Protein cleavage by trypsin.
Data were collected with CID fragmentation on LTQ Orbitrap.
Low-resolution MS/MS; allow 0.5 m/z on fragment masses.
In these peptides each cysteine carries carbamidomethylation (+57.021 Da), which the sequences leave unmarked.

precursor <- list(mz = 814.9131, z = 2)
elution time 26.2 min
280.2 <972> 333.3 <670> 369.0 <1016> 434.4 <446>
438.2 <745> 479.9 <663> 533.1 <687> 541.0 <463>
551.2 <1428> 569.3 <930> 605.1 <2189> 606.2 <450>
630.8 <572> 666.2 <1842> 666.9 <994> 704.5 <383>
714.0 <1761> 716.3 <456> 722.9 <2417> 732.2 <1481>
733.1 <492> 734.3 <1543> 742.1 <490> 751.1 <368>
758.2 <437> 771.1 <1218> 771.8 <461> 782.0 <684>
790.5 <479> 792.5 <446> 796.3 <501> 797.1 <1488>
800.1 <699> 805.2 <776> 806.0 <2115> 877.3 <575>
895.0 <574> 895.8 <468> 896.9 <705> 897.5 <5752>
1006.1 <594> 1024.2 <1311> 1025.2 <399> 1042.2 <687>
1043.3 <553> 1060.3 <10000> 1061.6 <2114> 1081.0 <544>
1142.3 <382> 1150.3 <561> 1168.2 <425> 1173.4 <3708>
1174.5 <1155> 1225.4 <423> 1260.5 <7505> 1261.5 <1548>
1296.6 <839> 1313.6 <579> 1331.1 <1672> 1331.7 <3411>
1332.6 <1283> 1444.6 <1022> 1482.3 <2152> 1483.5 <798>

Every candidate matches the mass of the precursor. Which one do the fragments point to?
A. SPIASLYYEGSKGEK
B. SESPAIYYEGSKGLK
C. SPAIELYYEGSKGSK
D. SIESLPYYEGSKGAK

A, peptide SPIASLYYEGSKGEK. In terms of matched b and y ions, the counts are 22 for A, 3 for B, 8 for C and 4 for D.

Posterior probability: 99%
Assignments: b3-H2O+ 280.2 | y3+ 333.3 | b4+ 369.0 | b5-H2O+ 438.2 | b6-H2O+ 551.2 | b6+ 569.3 | y6+ 605.1 | y6+ 13C 606.2 | y11++ 630.8 | y12++ 666.2 | y13-H2O++ or b7-H2O+ 714.0 | y7-H2O+ 716.3 | y13++ 722.9 | b7+ 732.2 | b7+ 13C 733.1 | y7+ 734.3 | y14++ 771.1 | precursor-H2O++ 806.0 | b8-H2O+ 877.3 | y8+ 897.5 | b9+ 1024.2 | b9+ 13C 1025.2 | y9+ 1060.3 | b11-H2O+ 1150.3 | b11+ 1168.2 | y10+ 1173.4 | y10+ 13C 1174.5 | y11+ 1260.5 | y11+ 13C 1261.5 | b12+ 1296.6 | y12-H2O+ 1313.6 | y12+ 1331.7 | y12+ 13C 1332.6 | y13+ 1444.6